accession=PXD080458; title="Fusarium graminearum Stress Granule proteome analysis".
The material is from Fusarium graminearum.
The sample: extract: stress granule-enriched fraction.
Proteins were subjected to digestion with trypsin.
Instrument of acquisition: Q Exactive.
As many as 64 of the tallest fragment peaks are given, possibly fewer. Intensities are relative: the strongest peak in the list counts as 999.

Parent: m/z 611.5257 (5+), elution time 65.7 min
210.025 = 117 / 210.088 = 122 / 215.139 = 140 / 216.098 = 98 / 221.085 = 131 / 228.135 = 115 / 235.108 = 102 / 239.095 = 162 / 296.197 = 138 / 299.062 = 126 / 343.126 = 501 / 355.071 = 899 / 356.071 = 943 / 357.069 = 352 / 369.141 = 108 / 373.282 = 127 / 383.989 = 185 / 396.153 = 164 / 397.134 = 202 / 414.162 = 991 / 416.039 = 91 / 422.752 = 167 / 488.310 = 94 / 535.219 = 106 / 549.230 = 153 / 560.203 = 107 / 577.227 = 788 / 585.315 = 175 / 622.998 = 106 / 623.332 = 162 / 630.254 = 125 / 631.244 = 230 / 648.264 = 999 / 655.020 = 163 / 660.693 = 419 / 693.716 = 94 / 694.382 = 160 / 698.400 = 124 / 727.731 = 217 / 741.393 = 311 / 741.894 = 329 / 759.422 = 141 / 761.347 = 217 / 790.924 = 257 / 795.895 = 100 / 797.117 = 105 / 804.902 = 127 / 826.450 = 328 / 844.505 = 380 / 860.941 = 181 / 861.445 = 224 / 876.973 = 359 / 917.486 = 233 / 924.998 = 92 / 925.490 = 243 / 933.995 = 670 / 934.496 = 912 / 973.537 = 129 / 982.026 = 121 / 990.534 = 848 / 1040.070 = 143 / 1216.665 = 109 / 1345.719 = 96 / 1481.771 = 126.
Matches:
1) (ac)-ANDAYALLTVLNTAVHQDKEPMKDIIK: 0.80
Peaks accounted for:
210.088  b2-H2O
215.139  LT internal
216.098  NT internal
228.135  LN internal
235.108  AY internal
343.126  b3
373.282  y3
396.153  b4-H2O
397.134  b4-NH3
414.162  b4
422.752  y7²⁺
488.310  y4
549.230  a5
560.203  b5-NH3
577.227  b5
622.998  y16³⁺
623.332  y16³⁺ isotope
630.254  b6-H2O
631.244  b6-NH3
648.264  b6
660.693  y17³⁺
693.716  y18³⁺
741.393  y12²⁺
741.894  y12²⁺ isotope
761.347  b7
790.924  y13²⁺
826.450  y14²⁺
844.505  y7
876.973  y15²⁺
924.998  y16-H2O²⁺
925.490  y16-NH3²⁺
933.995  y16²⁺
934.496  y16²⁺ isotope
973.537  y8
982.026  y17-NH3²⁺
990.534  y17²⁺
1040.070  y18²⁺
1216.665  y10
1481.771  y12